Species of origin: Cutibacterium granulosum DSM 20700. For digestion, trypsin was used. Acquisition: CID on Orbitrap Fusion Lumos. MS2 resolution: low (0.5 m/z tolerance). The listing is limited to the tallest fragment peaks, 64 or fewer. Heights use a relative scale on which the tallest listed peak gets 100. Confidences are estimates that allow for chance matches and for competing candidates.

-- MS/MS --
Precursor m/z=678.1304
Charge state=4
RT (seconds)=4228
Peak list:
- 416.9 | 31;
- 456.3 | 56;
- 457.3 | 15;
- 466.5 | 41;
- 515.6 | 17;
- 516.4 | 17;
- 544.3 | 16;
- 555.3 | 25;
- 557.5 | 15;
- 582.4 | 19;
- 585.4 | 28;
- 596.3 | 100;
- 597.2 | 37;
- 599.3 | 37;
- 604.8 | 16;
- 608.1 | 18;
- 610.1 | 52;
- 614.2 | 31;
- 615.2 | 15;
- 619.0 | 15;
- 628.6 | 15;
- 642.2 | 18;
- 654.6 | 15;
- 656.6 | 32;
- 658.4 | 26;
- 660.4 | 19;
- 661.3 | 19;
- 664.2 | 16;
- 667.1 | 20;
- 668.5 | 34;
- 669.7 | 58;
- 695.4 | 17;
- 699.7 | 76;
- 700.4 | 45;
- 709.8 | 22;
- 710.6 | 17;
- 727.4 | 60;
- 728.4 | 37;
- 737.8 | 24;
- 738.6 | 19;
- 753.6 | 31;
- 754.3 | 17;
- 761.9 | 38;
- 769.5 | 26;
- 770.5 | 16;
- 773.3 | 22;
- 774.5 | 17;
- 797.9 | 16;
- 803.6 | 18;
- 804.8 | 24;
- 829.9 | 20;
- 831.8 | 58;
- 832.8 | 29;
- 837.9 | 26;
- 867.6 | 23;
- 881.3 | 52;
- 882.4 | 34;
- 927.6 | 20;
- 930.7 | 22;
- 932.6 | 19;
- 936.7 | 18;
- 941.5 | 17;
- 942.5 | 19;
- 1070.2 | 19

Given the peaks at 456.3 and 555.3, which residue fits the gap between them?
The gap equals 99.0 and corresponds to valine (V), which has a residue mass of 99.1.

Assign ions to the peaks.
456.3 y4+, 555.3 y5+, 668.5 y6+, 769.5 y7+, 753.6 y15++, 831.8 y17++, 881.3 y18++, 930.7 y19++, 699.7 y21+++, 614.2 b6+, 596.3 b6-H2O+, 695.4 b7-H2O+, 610.1 b19+++ or y12++, 457.3 y4+ M+1, 597.2 b6-H2O+ M+1, 615.2 b6+ M+1, 770.5 y7+ M+1

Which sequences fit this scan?
QAVEADVHVVGVSSLAAGHLTLVPALR (confidence 99%)

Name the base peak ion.
The ion at m/z 596.3 is b6-H2O+, corresponding to the first 6 residues (QAVEAD), charge 1+ after loss of water.

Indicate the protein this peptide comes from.
methylmalonyl-CoA mutase (H641_07687, U1GFN7), residues 643 to 669.

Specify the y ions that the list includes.
y4, y5, y6, y7, y15, y17, y18, y19 and y21.

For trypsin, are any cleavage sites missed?
It has none.